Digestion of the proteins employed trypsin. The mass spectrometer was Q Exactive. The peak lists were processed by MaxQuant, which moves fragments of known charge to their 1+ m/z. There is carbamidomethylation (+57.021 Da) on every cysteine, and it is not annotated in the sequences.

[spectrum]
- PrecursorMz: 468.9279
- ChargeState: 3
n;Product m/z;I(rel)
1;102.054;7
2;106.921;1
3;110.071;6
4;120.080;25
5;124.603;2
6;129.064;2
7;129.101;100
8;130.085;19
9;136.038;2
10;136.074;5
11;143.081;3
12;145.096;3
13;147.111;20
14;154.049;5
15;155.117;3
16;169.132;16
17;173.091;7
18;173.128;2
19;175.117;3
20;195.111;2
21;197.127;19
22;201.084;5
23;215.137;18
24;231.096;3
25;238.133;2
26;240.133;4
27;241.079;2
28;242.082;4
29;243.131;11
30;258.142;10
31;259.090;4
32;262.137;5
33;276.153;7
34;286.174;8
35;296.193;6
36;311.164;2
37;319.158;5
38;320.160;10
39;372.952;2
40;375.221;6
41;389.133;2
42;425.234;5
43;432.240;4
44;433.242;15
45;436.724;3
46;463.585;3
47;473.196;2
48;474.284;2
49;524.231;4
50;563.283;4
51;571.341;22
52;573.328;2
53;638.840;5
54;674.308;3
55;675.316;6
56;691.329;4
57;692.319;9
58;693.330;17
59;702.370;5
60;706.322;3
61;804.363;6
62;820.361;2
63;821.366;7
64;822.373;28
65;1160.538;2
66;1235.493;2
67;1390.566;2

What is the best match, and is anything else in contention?
KAEETFKPVVEK, probability 99%

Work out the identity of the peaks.
102.054 = imm E | 120.080 = imm F | 129.101 = y1-H2O | 130.085 = y1-NH3 | 147.111 = y1 | 258.142 = y2-H2O | 276.153 = y2 | 286.174 = y5(2+) | 296.193 = internal PVV | 311.164 = b3-H2O | 375.221 = y3 | 425.234 = internal PVVE | 474.284 = y4 | 571.341 = y5 | 638.840 = y11(2+)